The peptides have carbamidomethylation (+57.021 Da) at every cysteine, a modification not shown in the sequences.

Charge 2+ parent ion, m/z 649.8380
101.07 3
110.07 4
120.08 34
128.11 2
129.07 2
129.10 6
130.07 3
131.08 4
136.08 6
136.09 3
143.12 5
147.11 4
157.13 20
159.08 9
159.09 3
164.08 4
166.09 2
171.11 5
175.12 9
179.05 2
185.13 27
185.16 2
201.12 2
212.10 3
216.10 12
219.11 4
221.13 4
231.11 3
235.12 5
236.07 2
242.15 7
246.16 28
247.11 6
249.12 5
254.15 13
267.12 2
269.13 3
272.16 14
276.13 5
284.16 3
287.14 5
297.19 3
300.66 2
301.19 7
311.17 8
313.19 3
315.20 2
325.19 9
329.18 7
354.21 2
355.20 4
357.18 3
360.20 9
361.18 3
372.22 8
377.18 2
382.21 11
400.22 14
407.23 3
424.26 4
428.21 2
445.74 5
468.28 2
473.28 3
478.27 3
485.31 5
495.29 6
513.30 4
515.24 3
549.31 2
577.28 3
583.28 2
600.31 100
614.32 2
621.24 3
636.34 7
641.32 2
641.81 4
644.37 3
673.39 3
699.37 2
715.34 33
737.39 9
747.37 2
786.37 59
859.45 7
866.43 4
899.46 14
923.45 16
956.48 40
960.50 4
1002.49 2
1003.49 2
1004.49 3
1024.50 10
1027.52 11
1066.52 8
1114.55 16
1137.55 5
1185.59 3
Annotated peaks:
175.12: y1 +R
246.16: y2 +A
361.18: y3 +D
600.31: y6 +PAA
715.34: y7 +D
786.37: y8 +A
899.46: y9 +L
956.48: y10 +G
1027.52: y11 +A
1114.55: y12 +S
1185.59: y13 +A
185.13: b2 +LA
272.16: b3 +S
400.22: b5 +AG
513.30: b6 +L
699.37: b8 +AD
583.28: y6-NH3
254.15: b3-H2O
325.19: b4-H2O
382.21: b5-H2O
495.29: b6-H2O
157.13: a2
372.22: a5
485.31: a6
101.07: int(AG-CO)
129.07: int(AG)
131.08: int(AS-CO)
143.12: int(GL-CO)
159.08: int(AS)
171.11: int(GL)
216.10: int(SAG)
242.15: int(AGL)
287.14: int(ASAG)
313.19: int(AGLA)
329.18: int(SAGL)
357.18: int(GLAD)
Top candidate: LASAGLADPAADAR
Assignment confidence: near certain, 99%
Alternatives: none
PTMs: none
Mass error: -0.9 ppm
Intensity explained: 64%
Bond coverage: 11 of 13
Organism: Kitasatospora purpeofusca

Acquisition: Digestion protease: trypsin. The instrument in this experiment was Orbitrap Exploris 480; ions were fragmented by HCD.